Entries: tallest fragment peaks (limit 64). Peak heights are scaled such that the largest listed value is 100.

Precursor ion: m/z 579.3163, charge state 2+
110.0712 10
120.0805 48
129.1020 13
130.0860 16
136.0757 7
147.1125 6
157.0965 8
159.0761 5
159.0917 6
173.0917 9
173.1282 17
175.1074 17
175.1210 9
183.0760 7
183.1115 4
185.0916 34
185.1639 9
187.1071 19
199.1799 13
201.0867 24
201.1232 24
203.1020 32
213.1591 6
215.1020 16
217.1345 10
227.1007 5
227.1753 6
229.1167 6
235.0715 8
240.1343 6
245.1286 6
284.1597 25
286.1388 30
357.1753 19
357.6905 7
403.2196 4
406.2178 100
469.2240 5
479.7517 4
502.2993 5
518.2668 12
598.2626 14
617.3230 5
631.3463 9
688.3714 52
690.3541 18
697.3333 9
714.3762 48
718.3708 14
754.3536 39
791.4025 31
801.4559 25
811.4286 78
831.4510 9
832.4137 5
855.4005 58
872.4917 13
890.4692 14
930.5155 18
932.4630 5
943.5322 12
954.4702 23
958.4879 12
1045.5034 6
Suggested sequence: DVAALGITNQR
Confidence: likely, 65%
Could also be: DVAAIGITNQR - long shot, 30%
Mass alone cannot separate the I and L versions.
What each peak is, taking the likeliest candidate: y1 175.1210, a2 187.1071, b2 215.1020, b3 286.1388, b4 357.1753, y4 518.2668, y5 631.3463, y6 688.3714, y7 801.4559, y8 872.4917, y9 943.5322
Likely also present: EAFPPDEVVR (2+, m/z 579.79): b2 201.0867, y4 502.2993, y5 617.3230, y6 714.3762, y7 811.4286

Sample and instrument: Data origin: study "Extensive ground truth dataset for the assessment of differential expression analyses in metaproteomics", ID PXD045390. Cleavage enzyme: trypsin. Instrument = Orbitrap Exploris 480; fragmentation = HCD.